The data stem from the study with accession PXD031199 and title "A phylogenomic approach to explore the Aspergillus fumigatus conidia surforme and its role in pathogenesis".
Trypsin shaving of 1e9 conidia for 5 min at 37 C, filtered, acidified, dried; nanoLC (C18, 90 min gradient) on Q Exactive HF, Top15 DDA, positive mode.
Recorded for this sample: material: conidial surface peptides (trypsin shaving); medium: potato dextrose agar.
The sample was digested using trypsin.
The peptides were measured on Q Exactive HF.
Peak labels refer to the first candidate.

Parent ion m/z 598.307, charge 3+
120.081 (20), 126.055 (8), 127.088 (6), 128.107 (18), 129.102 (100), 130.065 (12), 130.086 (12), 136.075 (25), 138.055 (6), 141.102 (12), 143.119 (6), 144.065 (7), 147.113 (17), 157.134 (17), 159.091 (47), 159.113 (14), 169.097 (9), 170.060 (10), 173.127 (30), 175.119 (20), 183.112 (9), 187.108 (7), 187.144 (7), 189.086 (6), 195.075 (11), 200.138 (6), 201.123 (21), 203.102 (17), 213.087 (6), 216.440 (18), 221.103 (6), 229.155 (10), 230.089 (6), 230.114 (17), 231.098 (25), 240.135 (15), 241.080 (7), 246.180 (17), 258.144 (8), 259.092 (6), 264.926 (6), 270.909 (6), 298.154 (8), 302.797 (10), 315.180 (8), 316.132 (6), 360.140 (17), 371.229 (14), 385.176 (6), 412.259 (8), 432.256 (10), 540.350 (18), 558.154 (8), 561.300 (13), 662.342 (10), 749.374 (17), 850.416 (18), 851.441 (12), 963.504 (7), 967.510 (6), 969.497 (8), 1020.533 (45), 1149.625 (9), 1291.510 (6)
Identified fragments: 159.091 immonium W, 173.127 a2, 175.119 y1, 183.112 b2-18, 201.123 b2, 360.140 internal-TEE, 432.256 y3, 561.300 y4, 662.342 y5, 749.374 y6, 850.416 y7, 963.504 y8, 1020.533 y9
Peptide matches:
1. VTEEWKGLTSTEKER 0.99
Mods: none | Molecular formula: C77H125N21O28 | Share of listed intensity explained: 29% | Bond coverage: 9 of 14 | From protein: Transcription factor A, mitochondrial (ALT_8241, A0AAN4PQI5) | Observed mass: 1791.899 Da | Order not fixed by the main ion series: V1-T2, E3-K6, K13-E14